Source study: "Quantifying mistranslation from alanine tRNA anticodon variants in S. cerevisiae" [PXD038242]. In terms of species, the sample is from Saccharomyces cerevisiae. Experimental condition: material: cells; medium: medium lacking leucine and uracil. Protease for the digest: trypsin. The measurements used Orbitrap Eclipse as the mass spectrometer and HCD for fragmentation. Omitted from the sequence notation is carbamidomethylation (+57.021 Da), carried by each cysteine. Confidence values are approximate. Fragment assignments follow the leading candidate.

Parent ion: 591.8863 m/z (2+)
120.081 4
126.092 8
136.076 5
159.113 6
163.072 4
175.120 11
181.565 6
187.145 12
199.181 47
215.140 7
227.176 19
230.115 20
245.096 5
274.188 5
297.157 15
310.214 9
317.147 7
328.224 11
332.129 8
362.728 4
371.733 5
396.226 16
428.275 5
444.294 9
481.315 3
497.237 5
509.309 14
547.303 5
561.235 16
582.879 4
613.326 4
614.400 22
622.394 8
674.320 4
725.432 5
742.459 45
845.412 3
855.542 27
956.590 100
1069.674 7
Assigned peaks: 126.092: immonium K(ac)-NH3; 175.120: y1; 187.145: int(IT-CO); 199.181: a2; 215.140: int(IT); 227.176: b2; 274.188: y2; 310.214: b3-H2O; 328.224: b3; 371.733: y5++; 428.275: y6++; 444.294: y3; 582.879: prec-H2O++; 614.400: y4; 725.432: y5-NH3; 742.459: y5; 855.542: y6; 956.590: y7; 1069.674: y8
Sequence: IITLQK[+42.0106]K[+42.0106]VR (strong)
Mods: acetylation on K6 and acetylation on K7
Calculated mass: 1181.7496 Da
Precursor error: +7.1 ppm
Protein: Retrograde regulation protein 2 (RTG2, P32608)
Position in protein: 561-569
Organism: Saccharomyces cerevisiae
Stretches of unproven order: none